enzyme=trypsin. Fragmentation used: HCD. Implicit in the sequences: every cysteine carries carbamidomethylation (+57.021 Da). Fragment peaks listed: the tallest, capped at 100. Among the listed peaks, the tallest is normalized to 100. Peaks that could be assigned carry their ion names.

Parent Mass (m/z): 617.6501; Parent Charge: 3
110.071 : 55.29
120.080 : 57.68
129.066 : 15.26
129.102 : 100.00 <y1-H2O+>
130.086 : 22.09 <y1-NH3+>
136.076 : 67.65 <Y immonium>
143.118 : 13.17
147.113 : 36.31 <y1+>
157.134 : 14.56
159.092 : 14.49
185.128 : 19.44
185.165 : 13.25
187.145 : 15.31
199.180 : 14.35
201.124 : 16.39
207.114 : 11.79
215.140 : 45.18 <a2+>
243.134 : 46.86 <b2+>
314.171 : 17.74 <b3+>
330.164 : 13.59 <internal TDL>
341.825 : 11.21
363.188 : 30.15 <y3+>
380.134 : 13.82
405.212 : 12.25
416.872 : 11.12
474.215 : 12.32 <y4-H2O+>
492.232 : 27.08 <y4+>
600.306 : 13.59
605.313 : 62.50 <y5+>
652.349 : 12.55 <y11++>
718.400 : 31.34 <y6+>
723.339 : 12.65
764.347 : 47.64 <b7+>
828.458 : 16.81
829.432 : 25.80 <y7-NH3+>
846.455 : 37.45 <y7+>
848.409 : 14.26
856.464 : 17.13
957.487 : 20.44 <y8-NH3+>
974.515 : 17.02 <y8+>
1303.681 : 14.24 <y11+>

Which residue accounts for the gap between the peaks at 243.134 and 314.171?
Subtraction gives 71.037, which matches the residue mass of alanine (A) (71.037).

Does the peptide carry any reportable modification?
No, none.

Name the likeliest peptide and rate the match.
- LEAAYTDLQQILESEK | 0.99

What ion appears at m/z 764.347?
The ion b7+ gives the peak at m/z 764.347; it corresponds to the first 7 residues (LEAAYTD), charge 1+.

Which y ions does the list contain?
y1, y3, y4, y5, y6, y7, y8 and y11.

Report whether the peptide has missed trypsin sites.
None.